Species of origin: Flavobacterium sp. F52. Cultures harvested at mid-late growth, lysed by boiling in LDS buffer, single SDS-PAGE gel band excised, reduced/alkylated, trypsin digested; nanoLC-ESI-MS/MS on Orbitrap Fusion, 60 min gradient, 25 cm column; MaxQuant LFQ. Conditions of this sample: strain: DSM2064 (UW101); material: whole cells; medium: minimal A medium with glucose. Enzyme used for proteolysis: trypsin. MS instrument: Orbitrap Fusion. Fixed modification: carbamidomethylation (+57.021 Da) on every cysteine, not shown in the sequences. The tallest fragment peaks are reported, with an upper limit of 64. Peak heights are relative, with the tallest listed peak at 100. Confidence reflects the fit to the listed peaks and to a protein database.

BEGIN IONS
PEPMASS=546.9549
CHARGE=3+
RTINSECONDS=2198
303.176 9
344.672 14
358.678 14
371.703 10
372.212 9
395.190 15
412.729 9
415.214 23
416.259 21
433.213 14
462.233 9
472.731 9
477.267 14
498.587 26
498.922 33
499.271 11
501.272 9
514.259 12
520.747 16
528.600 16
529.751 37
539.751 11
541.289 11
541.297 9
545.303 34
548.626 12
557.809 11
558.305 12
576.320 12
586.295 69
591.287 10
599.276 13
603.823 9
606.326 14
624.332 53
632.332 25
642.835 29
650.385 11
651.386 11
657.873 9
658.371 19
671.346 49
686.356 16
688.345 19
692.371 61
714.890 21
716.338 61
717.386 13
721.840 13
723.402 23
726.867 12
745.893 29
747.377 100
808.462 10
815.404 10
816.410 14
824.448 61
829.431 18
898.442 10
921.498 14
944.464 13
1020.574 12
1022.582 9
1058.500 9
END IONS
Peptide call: [Delta:H(2)C(2)]-YKDPWVTVFSDKK [0.85]
PTMs: an acetaldehyde adduct on the N-terminus; Share of listed intensity explained: 24%; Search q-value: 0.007
What each peak is: y(4) 477.267; y(5) +F 624.332; y(6) +V 723.402; y(7) +T 824.448; y(7)(2+) 412.729; y(10)(2+) +PWV 603.823; b(3) +[Delta:H(2)C(2)]-YKD 433.213; b(5) +PW 716.338; b(5)(2+) 358.678; b(6) +V 815.404; y(5)-18 606.326; b(7)-18 898.442; a(5) 688.345